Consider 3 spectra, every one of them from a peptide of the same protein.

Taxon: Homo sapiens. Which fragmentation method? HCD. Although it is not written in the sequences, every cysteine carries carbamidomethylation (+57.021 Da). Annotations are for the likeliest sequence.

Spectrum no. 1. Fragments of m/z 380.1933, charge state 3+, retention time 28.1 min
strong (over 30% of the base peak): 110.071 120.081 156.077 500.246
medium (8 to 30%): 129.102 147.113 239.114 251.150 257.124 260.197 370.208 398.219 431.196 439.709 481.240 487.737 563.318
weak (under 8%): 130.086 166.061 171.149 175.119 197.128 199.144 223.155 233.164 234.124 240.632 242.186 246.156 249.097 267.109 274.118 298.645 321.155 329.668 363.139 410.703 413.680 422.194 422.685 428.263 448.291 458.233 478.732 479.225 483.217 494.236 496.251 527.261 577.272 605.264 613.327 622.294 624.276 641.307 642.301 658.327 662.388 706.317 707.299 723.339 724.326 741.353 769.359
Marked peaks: 156.077 y1 +H; 257.124 y2 +T; 370.208 y3 +L; 741.353 y6 +ENQ; 439.709 y7²⁺ +H; 496.251 y8²⁺ +L; 398.219 b3 +FLH; 527.261 b4 +E; 641.307 b5 +N; 321.155 b5²⁺; 769.359 b6 +Q; 239.114 y2-H2O; 481.240 y4-NH3; 240.632 y4-H2O²⁺; 723.339 y6-H2O; 724.326 y6-NH3; 431.196 y7-NH3²⁺; 487.737 y8-NH3²⁺; 624.276 b5-NH3; 233.164 a2; 223.155 int(LH-CO); 249.097 int(HE-H2O); 251.150 int(LH); 267.109 int(HE); 494.236 int(LHEN); 110.071 immonium H; 120.081 immonium F
Peptide call: FLHENQLTH (very strong)

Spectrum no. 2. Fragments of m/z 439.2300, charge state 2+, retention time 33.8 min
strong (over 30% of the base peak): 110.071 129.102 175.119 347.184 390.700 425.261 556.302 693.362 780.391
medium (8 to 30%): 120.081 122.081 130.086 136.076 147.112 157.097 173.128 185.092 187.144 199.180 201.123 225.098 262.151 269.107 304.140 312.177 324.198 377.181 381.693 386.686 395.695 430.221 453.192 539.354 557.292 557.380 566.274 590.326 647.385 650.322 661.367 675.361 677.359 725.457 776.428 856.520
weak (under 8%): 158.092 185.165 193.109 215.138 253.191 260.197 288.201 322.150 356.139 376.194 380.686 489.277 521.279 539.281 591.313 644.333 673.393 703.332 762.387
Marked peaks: 175.119 y1 +R; 312.177 y2 +H; 425.261 y3 +I; 556.302 y4 +M; 693.362 y5 +H; 347.184 y5²⁺; 780.391 y6 +S; 390.700 y6²⁺; 185.092 b2 +PS; 322.150 b3 +H; 453.192 b4 +M; 566.274 b5 +I; 703.332 b6 +H; 158.092 y1-NH3; 539.281 y4-NH3; 762.387 y6-H2O; 381.693 y6-H2O²⁺; 304.140 b3-H2O; 157.097 a2; 430.221 parent-H2O²⁺; 225.098 int(SH); 269.107 int(HM); 356.139 int(SHM); 110.071 immonium H
Peptide call: PSHMIHR (strong)

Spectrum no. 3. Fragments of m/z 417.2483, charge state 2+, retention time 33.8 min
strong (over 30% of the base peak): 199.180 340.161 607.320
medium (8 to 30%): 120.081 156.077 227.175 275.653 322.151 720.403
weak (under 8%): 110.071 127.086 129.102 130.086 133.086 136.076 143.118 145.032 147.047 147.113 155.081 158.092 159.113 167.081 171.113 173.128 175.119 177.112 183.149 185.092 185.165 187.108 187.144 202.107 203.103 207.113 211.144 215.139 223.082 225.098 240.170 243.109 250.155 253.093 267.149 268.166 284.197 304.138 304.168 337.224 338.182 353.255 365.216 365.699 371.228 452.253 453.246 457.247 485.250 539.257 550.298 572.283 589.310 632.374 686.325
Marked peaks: 156.077 y1 +H; 243.109 y2 +S; 340.161 y3 +P; 453.246 y4 +I; 550.298 y5 +P; 275.653 y5²⁺; 607.320 y6 +G; 720.403 y7 +L; 227.175 b2 +IL; 284.197 b3 +G; 225.098 y2-H2O; 322.151 y3-H2O; 589.310 y6-H2O; 199.180 a2; 127.086 int(GP-CO); 143.118 int(LG-CO); 155.081 int(GP); 167.081 int(PS-H2O); 171.113 int(LG); 183.149 int(PI-CO); 185.092 int(PS); 211.144 int(PI); 268.166 int(LGP); 365.216 int(GPIP); 110.071 immonium H
Peptide call: ILGPIPSH (very strong)

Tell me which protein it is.
Dual specificity protein kinase CLK3 (CLK3, P49761).

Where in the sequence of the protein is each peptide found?
FLHENQLTH (273-281), ILGPIPSH (389-396), PSHMIHR (394-400).

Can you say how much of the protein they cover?
They cover 21 of 490 residues (4%).